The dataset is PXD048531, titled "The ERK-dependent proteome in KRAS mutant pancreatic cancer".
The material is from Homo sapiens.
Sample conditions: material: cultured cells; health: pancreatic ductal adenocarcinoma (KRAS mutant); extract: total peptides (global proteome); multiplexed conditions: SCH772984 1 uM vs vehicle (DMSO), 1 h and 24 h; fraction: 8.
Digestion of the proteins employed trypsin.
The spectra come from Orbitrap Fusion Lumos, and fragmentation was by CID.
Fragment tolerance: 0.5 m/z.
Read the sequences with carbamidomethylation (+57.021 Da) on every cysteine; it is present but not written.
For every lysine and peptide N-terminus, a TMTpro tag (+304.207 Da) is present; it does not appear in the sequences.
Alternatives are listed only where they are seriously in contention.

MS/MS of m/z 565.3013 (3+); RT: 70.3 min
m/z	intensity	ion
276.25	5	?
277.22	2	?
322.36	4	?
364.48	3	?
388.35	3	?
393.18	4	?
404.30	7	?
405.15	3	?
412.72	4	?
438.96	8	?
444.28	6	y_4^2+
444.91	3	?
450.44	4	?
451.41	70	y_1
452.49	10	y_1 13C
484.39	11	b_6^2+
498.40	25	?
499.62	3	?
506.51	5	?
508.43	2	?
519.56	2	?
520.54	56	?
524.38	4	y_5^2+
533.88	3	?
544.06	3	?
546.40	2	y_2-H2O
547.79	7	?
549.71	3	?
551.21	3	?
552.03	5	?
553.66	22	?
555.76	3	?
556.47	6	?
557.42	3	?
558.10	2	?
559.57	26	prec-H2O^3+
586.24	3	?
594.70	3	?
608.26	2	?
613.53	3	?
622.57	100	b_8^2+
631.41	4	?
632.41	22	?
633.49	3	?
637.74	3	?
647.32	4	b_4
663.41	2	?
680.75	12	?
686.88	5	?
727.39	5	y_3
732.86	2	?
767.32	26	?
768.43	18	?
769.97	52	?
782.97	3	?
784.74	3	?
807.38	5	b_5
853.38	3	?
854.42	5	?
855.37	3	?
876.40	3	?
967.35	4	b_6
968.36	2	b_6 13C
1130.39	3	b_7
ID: GDGLCCYLK 0.99
Monoisotopic mass: 1692.8824 Da
Bonds covered: 5 of 8
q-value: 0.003
Source protein: 17S U2 SnRNP complex component HTATSF1 (HTATSF1, O43719)
Observed mass: 1692.882 Da
Order not shown by the fragments: G1-L4